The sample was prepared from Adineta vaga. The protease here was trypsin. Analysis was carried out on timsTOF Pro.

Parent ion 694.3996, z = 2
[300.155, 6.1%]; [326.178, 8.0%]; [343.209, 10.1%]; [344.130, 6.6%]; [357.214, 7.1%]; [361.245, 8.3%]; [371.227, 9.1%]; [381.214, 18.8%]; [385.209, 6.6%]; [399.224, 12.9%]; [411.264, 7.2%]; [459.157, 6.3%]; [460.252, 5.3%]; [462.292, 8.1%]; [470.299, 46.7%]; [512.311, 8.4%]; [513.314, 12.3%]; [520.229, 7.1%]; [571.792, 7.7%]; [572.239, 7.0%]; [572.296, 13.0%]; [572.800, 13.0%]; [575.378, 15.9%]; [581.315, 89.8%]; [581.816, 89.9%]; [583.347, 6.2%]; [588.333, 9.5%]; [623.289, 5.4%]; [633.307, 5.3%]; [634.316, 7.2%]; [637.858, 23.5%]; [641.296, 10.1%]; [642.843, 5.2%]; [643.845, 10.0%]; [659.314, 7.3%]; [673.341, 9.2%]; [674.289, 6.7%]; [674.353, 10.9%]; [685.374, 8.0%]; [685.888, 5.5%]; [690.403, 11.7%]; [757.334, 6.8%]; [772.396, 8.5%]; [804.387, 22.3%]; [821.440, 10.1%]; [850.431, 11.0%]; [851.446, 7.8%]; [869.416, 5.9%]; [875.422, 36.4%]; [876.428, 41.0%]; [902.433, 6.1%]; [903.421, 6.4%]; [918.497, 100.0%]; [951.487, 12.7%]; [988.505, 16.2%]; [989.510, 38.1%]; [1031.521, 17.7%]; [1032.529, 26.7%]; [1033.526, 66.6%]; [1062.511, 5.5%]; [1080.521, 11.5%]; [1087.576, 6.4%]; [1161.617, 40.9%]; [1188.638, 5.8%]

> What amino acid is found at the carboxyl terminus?
Lysine (K)

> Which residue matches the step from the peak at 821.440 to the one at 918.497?
The residue matching the gap of 97.057 is proline (P), residue mass 97.053.

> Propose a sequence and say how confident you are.
IIKDPMDLTTLK
Estimated probability: 99%
Also possible: none

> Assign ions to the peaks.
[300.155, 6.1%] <unassigned>; [326.178, 8.0%] <unassigned>; [343.209, 10.1%] <unassigned>; [344.130, 6.6%] <internal DPM>; [357.214, 7.1%] <internal IKD>; [361.245, 8.3%] <y(3)>; [371.227, 9.1%] <unassigned>; [381.214, 18.8%] <unassigned>; [385.209, 6.6%] <unassigned>; [399.224, 12.9%] <unassigned>; [411.264, 7.2%] <unassigned>; [459.157, 6.3%] <internal DPMD>; [460.252, 5.3%] <unassigned>; [462.292, 8.1%] <y(4)>; [470.299, 46.7%] <b(4)>; [512.311, 8.4%] <unassigned>; [513.314, 12.3%] <unassigned>; [520.229, 7.1%] <unassigned>; [571.792, 7.7%] <unassigned>; [572.239, 7.0%] <unassigned>; [572.296, 13.0%] <unassigned>; [572.800, 13.0%] <y(10)-NH3 2+>; [575.378, 15.9%] <y(5)>; [581.315, 89.8%] <y(10) 2+>; [581.816, 89.9%] <y(10) 2+ 13C>; [583.347, 6.2%] <unassigned>; [588.333, 9.5%] <unassigned>; [623.289, 5.4%] <unassigned>; [633.307, 5.3%] <unassigned>; [634.316, 7.2%] <unassigned>; [637.858, 23.5%] <y(11) 2+>; [641.296, 10.1%] <unassigned>; [642.843, 5.2%] <unassigned>; [643.845, 10.0%] <unassigned>; [659.314, 7.3%] <unassigned>; [673.341, 9.2%] <unassigned>; [674.289, 6.7%] <unassigned>; [674.353, 10.9%] <unassigned>; [685.374, 8.0%] <unassigned>; [685.888, 5.5%] <p-NH3 2+>; [690.403, 11.7%] <y(6)>; [757.334, 6.8%] <unassigned>; [772.396, 8.5%] <unassigned>; [804.387, 22.3%] <unassigned>; [821.440, 10.1%] <y(7)>; [850.431, 11.0%] <unassigned>; [851.446, 7.8%] <unassigned>; [869.416, 5.9%] <unassigned>; [875.422, 36.4%] <unassigned>; [876.428, 41.0%] <unassigned>; [902.433, 6.1%] <unassigned>; [903.421, 6.4%] <unassigned>; [918.497, 100.0%] <y(8)>; [951.487, 12.7%] <unassigned>; [988.505, 16.2%] <unassigned>; [989.510, 38.1%] <unassigned>; [1031.521, 17.7%] <unassigned>; [1032.529, 26.7%] <unassigned>; [1033.526, 66.6%] <y(9)>; [1062.511, 5.5%] <unassigned>; [1080.521, 11.5%] <unassigned>; [1087.576, 6.4%] <unassigned>; [1161.617, 40.9%] <y(10)>; [1188.638, 5.8%] <unassigned>
Likely interfering peptide: TPTVIAMC[Carbamidomethyl]GLPAR/2 at m/z 693.87, with 300.155 -> b(3), 343.209 -> y(3), 399.224 -> b(4), 512.311 -> b(5), 513.314 -> y(5), 583.347 -> b(6), 673.341 -> y(6), 804.387 -> y(7), 875.422 -> y(8), 988.505 -> y(9), 1087.576 -> y(10)